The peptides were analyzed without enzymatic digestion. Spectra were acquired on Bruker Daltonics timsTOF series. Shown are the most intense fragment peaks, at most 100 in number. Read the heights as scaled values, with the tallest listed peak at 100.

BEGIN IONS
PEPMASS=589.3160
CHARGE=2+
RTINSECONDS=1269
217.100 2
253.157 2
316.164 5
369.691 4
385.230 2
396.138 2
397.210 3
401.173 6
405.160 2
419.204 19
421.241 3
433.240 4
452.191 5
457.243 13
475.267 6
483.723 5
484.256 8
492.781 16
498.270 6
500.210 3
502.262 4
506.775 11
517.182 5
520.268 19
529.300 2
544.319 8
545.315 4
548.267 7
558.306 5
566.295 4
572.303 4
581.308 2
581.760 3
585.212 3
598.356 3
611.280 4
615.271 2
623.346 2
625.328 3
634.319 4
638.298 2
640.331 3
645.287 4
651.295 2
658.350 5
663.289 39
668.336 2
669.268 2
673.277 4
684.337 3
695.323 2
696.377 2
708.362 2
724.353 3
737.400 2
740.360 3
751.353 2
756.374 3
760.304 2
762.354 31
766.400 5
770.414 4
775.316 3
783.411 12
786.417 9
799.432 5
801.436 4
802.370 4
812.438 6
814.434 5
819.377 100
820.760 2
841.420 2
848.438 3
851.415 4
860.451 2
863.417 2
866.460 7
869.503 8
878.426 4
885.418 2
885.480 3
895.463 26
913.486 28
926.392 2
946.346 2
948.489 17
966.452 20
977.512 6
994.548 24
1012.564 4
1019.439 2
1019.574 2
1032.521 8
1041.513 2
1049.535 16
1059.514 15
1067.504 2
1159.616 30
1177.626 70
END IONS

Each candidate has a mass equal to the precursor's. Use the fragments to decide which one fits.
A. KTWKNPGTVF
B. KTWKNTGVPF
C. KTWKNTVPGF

Selected: A, KTWKNPGTVF. For the b and y ions, the match counts are 11 for A, 8 for B and 8 for C.

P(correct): 99%
Labelled peaks: b6-NH3++ = 369.691, b8++ = 457.243, b9-NH3++ = 498.270, y5-H2O+ = 502.262, b9++ = 506.775, y5+ = 520.268, b4+ = 544.319, b4+ isotope = 545.315, y6+ = 634.319, b5+ = 658.350, b6-H2O+ = 737.400, b7+ = 812.438, a8+ = 885.480, b8-H2O+ = 895.463, b8+ = 913.486, y8+ = 948.489, b9-H2O+ = 994.548, b9+ = 1012.564, y9-NH3+ = 1032.521, y9+ = 1049.535, precursor+ = 1177.626